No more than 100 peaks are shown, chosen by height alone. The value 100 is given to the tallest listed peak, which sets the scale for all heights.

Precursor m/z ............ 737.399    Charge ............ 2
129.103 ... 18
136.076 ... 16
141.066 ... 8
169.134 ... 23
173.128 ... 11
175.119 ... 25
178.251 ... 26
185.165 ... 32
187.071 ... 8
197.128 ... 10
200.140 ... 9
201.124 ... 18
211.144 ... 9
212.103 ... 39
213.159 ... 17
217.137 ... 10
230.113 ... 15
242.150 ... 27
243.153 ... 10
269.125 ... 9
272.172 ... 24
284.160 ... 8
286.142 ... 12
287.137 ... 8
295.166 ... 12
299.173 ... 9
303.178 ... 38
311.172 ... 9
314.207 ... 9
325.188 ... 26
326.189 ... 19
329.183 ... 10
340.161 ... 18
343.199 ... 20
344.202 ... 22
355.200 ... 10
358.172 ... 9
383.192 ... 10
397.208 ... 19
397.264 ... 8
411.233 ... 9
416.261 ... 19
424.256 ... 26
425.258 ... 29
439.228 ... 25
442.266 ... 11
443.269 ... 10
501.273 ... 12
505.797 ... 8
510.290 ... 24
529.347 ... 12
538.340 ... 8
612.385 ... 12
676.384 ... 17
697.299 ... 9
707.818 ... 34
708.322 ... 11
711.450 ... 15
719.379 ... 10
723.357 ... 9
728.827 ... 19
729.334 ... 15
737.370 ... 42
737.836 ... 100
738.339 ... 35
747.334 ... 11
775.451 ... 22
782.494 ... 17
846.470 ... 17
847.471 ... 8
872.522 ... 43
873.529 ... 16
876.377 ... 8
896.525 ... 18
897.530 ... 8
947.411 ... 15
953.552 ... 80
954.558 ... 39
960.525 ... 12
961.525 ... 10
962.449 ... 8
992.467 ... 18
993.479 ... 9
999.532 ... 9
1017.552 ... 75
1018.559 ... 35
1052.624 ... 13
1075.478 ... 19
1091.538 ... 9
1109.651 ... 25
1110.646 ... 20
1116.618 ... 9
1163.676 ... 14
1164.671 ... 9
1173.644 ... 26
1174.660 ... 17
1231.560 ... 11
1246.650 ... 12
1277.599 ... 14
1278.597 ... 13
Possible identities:
  GTAAGVGNAVM[Oxidation]LIGAR (confident, 99%)
Mods: oxidation on M11; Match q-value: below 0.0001; Measured neutral mass: 1472.783 Da; Order not shown by the fragments: G1-A3, N8-A9, G14-A15
Fragment matches: 141.066 [b2-H2O] | 175.119 [y1] | 212.103 [b3-H2O] | 230.113 [b3] | 242.150 [internal-IGA] | 243.153 [internal-IGA iso1] | 299.173 [internal-AAGV] | 303.178 [y3] | 340.161 [b5-H2O] | 358.172 [b5] | 416.261 [y4] | 439.228 [b6-H2O] | 529.347 [y5] | 612.385 [y6-CH4SO] | 676.384 [y6] | 711.450 [y7-CH4SO] | 775.451 [y7] | 782.494 [y8-CH4SO] | 896.525 [y9-CH4SO] | 897.530 [y9-CH4SO iso1] | 953.552 [y10-CH4SO] | 954.558 [y10-CH4SO iso1] | 960.525 [y9] | 961.525 [y9 iso1] | 1017.552 [y10] | 1018.559 [y10 iso1] | 1052.624 [y11-CH4SO] | 1116.618 [y11] | 1173.644 [y12]

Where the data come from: Sample organism: Moorella thermoacetica ATCC 39073. Sample details: strain: ATCC 39073. The peptides come from proteins digested with trypsin. Note that the data were acquired on Orbitrap Fusion Lumos with HCD fragmentation.